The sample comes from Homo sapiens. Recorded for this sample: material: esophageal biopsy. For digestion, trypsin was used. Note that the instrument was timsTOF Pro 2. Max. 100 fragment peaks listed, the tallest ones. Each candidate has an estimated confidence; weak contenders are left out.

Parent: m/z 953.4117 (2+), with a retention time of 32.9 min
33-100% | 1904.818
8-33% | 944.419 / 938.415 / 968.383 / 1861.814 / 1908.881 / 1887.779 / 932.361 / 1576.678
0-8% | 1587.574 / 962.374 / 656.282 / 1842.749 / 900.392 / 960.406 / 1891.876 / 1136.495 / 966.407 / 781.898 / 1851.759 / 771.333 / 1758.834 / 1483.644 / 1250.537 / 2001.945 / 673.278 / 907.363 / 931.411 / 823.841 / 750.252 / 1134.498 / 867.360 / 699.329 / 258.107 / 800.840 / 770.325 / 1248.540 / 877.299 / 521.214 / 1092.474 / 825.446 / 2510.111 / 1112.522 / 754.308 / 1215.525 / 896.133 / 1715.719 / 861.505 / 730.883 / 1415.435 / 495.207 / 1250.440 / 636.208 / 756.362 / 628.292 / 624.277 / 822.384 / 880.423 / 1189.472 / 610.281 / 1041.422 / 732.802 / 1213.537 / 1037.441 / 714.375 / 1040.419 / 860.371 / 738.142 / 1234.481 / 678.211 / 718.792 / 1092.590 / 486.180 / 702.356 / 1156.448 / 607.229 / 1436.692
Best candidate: AGEAPTENPAPPTQQSSAE, carrying an aluminium ion in place of three protons (+23.958 Da) at an undetermined site (0.40); else another sequence or form (0.60)
Measured neutral mass: 1904.809 Da
Peak identities:
mz,ion
968.383,y9+
258.107,b3+
656.282,b7+
770.325,b8+
938.415,b10+
628.292,a7+